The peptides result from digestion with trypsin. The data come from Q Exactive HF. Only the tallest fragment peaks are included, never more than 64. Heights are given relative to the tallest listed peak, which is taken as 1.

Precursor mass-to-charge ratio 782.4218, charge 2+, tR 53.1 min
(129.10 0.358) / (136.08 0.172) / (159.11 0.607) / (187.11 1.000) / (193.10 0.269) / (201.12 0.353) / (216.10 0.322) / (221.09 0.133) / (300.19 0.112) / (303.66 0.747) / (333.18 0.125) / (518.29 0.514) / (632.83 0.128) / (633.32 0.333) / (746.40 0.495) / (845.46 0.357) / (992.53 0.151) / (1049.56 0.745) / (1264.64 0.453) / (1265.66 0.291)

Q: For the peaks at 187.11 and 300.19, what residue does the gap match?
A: The residue matching the gap of 113.08 is leucine or isoleucine (L/I), residue mass 113.08.

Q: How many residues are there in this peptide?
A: The peptide is 15 residues long.

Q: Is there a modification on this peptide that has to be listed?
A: None to report.

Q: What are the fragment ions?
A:
ion	m/z
y(1)-H2O	129.10
a(2)	159.11
b(2)	187.11
internal-LS	201.12
internal-SQ	216.10
b(3)	300.19
y(3)	333.18
y(5)	518.29
y(12)(2+)	632.83
y(6)	633.32
y(7)	746.40
y(8)	845.46
y(9)	992.53
y(10)	1049.56
y(12)	1264.64

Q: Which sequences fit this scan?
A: SVLSQGFVLDGKGEK
Confidence: 99%

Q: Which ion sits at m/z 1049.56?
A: m/z 1049.56 is due to y(10), that is, the last 10 residues (GFVLDGKGEK), charge 1+.

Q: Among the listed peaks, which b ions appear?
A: b2 and b3.

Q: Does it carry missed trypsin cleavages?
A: After K12; 1 in total.